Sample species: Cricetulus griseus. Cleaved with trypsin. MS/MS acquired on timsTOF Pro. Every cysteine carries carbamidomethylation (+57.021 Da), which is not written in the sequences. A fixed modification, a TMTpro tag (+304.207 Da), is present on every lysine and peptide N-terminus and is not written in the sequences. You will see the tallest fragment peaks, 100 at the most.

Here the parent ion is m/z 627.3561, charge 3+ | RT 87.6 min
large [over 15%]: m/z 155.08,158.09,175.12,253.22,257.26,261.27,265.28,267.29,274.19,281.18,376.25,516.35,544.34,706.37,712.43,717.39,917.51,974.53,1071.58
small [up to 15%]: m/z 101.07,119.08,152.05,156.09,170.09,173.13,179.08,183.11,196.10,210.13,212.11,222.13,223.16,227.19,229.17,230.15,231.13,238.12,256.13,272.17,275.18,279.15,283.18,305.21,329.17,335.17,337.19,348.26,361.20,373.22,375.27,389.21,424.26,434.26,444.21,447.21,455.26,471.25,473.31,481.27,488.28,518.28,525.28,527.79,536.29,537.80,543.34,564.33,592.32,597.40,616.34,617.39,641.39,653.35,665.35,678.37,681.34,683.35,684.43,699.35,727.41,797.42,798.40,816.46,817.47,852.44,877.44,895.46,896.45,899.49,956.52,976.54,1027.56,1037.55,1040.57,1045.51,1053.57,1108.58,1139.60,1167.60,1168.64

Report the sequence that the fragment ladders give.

Precursor neutral mass is 1879.046 Da (m/z 627.3561, charge state 3+).

From a start of water plus a proton (19.018), the y ions read from the C-terminal end:
y1 175.12: +156.10 = R
y2 274.19: +99.07 = V
y3 389.21: +115.02 = D
y4 488.28: +99.07 = V
y5 616.34: +128.06 = Q
y6 717.39: +101.05 = T
y7 816.46: +99.07 = V
y8 917.51: +101.05 = T
y9 974.53: +57.02 = G
y10 1071.58: +97.05 = P
y11 1168.64: +97.06 = P
Going from the last y ion to the whole peptide (MH+): 711.41 = a gap of unknown composition

In the b series, reading runs from the N-terminus and begins at a proton (1.007):
b1 376.25: +375.24 = A with the terminal +304.21
b2 473.31: +97.06 = P
b3 544.34: +71.03 = A
b4 641.39: +97.05 = P
b5 712.43: +71.04 = A

matched_peptide = APAPAPPGTVTQVDVR; calculated_mass = 1879.049 Da.

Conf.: 99%
Fragment matches: y1-NH3 at 158.09; y1 at 175.12; internal PGT-H2O at 238.12; internal PGT at 256.13; y2 at 274.19; whole tag at 305.21; internal PAPA at 337.19; a1 at 348.26; b1 at 376.25; y3 at 389.21; internal TQVD at 444.21; y4-NH3 at 471.25; b2 at 473.31; y4 at 488.28; a3 at 516.35; y10-NH3^2 at 527.79; y10^2 at 536.29; b3 at 544.34; y5 at 616.34; b4 at 641.39; b5 at 712.43; y6 at 717.39; y7 at 816.46; y8-H2O at 899.49; y8 at 917.51; y9-H2O at 956.52; y9 at 974.53; y10-H2O at 1053.57; y10 at 1071.58; y11 at 1168.64